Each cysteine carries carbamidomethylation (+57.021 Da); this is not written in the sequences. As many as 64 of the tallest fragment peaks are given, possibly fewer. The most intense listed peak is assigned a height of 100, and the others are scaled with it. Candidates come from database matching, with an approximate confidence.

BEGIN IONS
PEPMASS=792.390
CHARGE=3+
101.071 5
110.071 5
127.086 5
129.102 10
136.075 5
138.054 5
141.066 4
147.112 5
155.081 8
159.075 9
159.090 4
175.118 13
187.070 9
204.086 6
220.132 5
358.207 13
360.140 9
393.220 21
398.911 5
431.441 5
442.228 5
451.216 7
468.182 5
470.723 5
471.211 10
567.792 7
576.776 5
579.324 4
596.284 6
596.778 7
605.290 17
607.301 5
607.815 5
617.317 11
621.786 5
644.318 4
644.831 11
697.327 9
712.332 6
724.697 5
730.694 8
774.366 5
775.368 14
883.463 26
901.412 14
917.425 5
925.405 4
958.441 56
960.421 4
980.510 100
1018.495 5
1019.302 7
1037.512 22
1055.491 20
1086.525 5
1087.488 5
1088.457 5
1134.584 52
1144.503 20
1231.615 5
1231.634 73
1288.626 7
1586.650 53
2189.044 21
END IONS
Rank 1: GEPGPQGHAGAQGPPGPPGINGSPGGK
Certainty: strong
Monoisotopic mass: 2374.1414 Da
Backbone bonds with an ion: 10 of 26
Labelled peaks: {"y1": 147.112, "y4": 358.207, "y10": 883.463, "y10++": 442.228, "y11": 980.510, "y12": 1037.512, "y13": 1134.584, "y13++": 567.792, "y14": 1231.634, "y15++": 644.831, "y25": 2189.044, "b2": 187.070, "b12": 1087.488, "b13": 1144.503, "b25++": 1086.525, "y1-H2O": 129.102, "y14-NH3++": 607.815, "b11-H2O++": 471.211, "a2": 159.075, "PG-CO internal": 127.086, "PG internal": 155.081, "immonium Q": 101.071, "immonium H": 110.071}

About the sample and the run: The sample under study is from Homo sapiens. The study asks how nuclear hormone-sensitive lipase (HSL) controls adipocyte function, including which nuclear proteins HSL interacts with. Proteomics was used to identify HSL protein-protein interaction partners in adipocytes. Digestion was done with trypsin. The instrument was Q Exactive. Note that fragments of known charge are reported as if singly charged.